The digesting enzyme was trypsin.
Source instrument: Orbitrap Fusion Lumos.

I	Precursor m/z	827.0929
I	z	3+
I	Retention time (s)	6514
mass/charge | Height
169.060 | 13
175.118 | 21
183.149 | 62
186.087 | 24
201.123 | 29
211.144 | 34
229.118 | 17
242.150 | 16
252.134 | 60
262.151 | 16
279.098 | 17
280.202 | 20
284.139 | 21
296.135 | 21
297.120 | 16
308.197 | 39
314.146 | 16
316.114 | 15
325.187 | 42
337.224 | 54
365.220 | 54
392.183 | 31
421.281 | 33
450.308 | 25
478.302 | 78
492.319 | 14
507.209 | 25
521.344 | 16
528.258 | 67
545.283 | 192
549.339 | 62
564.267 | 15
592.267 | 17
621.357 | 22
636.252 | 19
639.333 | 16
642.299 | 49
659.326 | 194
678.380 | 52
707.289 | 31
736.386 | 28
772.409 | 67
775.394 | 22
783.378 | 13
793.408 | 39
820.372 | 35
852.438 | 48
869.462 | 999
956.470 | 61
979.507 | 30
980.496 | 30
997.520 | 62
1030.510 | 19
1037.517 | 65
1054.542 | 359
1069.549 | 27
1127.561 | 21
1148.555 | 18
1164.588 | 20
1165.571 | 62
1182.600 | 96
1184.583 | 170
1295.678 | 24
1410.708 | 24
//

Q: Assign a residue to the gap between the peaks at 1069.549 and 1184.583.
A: The residue mass of aspartate (D) is 115.027, which matches the gap of 115.034.

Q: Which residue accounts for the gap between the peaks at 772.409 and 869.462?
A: The interval measures 97.053 and matches proline (P), residue mass 97.053.

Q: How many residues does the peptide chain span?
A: A total of 22 residues.

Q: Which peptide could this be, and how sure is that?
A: GPPILAEDYLDIQGQPINPWSR
Conf.: 99%

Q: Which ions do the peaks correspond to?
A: 869.462 y7, 1054.542 y9, 659.326 y5, 545.283 y4, 1184.583 b11, 1182.600 y10, 478.302 b5, 528.258 y4-NH3, 772.409 y6, 1037.517 y9-NH3, 549.339 b6, 183.149 internal-PI-CO, 997.520 y8, 1165.571 y10-NH3, 956.470 b9, 252.134 b3, 365.220 b4, 337.224 a4, 678.380 b7, 642.299 y5-NH3, 852.438 y7-NH3, 325.187 internal-PIN, 793.408 b8, 308.197 internal-PPI, 211.144 internal-PI, 421.281 internal-PPIL, 392.183 internal-DYL, 979.507 y8-H2O, 980.496 y8-NH3, 201.123 internal-LD-CO, 1069.549 b10, 507.209 internal-DYLD, 450.308 a5, 1410.708 y12, 186.087 internal-QG, 1295.678 y11, 775.394 b8-H2O, 621.357 internal-PPILAE, 175.118 y1, 284.139 internal-PW, 1164.588 y10-H2O, 229.118 internal-LD, 279.098 internal-DY, 242.150 internal-IQ, 521.344 a6, 314.146 internal-QGQ, 639.333 internal-PILAED, 262.151 y2, 316.114 internal-AED, 492.319 internal-PPILA